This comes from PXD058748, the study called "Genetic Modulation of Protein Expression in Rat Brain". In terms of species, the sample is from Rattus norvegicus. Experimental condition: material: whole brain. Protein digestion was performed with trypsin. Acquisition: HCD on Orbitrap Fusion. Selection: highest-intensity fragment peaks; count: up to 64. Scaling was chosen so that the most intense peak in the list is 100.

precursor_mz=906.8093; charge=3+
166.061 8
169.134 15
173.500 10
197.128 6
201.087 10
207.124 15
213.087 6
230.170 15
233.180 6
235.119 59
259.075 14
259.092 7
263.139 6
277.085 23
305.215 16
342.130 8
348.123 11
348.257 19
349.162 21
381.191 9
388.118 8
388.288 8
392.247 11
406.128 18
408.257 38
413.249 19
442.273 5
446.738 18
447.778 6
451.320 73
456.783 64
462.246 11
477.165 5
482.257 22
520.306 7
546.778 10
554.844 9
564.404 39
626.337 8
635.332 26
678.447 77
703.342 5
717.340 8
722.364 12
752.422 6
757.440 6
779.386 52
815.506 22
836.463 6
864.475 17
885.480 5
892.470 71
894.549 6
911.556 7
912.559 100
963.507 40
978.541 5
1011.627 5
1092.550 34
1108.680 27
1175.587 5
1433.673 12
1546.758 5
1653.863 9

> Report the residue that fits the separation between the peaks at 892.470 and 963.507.
The peaks are 71.037 apart, matching alanine (A) with residue mass 71.037.

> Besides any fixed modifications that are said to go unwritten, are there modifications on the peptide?
Yes, as follows: a TMTpro tag on the N-terminus, oxidation on M9 and a TMTpro tag on K19.

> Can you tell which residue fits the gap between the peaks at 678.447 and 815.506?
The separation is 137.059, consistent with histidine (H) at residue mass 137.059.

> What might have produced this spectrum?
- [+304.2071]-SQDSGIAEM[+15.9949]EELPVPHNIK[+304.2071] | confident, 99%

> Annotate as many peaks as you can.
169.134 → internal PV-CO
197.128 → internal PV
201.087 → internal AE
207.124 → internal PH-CO
235.119 → internal PH
259.075 → internal EM[+15.9949]-H2O
259.092 → internal EE
277.085 → internal EM[+15.9949]
305.215 → whole tag
348.123 → internal AEM[+15.9949]
349.162 → internal PHN
388.118 → internal EM[+15.9949]E-H2O
392.247 → b1
406.128 → internal EM[+15.9949]E
408.257 → y4^2
451.320 → y1
456.783 → y5^2
462.246 → internal PHNI
477.165 → internal AEM[+15.9949]E
520.306 → b2
554.844 → y7^2
564.404 → y2
635.332 → b3
678.447 → y3
722.364 → b4
779.386 → b5
815.506 → y4
864.475 → a6
885.480 → parent-CH4SO^3
892.470 → b6
912.559 → y5
963.507 → b7
1011.627 → y6
1092.550 → b8
1108.680 → y7
1175.587 → b9-CH4SO
1433.673 → b11-CH4SO
1546.758 → b12-CH4SO